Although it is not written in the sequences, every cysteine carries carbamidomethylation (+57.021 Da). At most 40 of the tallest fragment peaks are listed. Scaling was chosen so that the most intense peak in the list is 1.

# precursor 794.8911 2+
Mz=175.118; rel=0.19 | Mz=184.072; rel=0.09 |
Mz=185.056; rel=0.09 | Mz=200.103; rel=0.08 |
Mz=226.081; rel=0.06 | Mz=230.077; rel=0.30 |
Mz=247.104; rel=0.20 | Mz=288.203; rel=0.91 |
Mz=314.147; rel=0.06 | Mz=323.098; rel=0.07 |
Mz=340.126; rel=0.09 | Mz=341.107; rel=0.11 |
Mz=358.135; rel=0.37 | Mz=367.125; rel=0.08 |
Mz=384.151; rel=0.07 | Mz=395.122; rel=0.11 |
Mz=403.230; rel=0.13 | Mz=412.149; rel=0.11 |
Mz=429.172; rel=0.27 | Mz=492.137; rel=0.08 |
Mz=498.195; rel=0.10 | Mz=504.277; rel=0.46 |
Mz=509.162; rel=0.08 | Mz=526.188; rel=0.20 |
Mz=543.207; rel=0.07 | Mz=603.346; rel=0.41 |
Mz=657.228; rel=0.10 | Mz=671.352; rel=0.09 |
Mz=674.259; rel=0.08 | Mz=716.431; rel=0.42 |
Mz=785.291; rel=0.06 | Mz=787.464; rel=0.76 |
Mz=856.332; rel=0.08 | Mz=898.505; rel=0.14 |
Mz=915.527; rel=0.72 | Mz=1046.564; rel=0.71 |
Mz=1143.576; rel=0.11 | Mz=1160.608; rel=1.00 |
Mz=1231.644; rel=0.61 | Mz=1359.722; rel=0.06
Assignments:
* 175.12 = y1
* 200.10 = int QA
* 230.08 = b2
* 288.20 = y2
* 314.15 = int QAN
* 340.13 = b3-H2O
* 341.11 = b3-NH3
* 358.14 = b3
* 403.23 = y3
* 412.15 = b4-NH3
* 429.17 = b4
* 504.28 = y4
* 526.19 = b5-NH3
* 603.35 = y5
* 657.23 = b6-NH3
* 671.35 = y12-H2O²⁺
* 674.26 = b6
* 716.43 = y6
* 785.29 = b7-NH3
* 787.46 = y7
* 856.33 = b8-NH3
* 898.51 = y8-NH3
* 915.53 = y8
* 1046.56 = y9
* 1143.58 = y10-NH3
* 1160.61 = y10
* 1231.64 = y11
Best hit: NN(deam)QANMQALVTDLR (70%) / N(deam)NQANMQALVTDLR (30%)
Source protein: Propionyl CoA carboxylase beta subunit (lpg1827, Q5ZUH1)
Protein positions: 17-30
Organism: Legionella pneumophila
Observed mass: 1587.768 Da

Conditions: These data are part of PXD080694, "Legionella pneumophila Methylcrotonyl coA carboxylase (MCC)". Species in the dataset: Legionella pneumophila subsp. pneumophila and Legionella pneumophila subsp. pneumophila str. Philadelphia 1. Experimental condition: strain: Philadelphia 1 (ATCC 33152); extract: StrepXT affinity purification, SDS-PAGE gel band. Proteins were subjected to digestion with trypsin. Spectra were acquired on Orbitrap Exploris 240.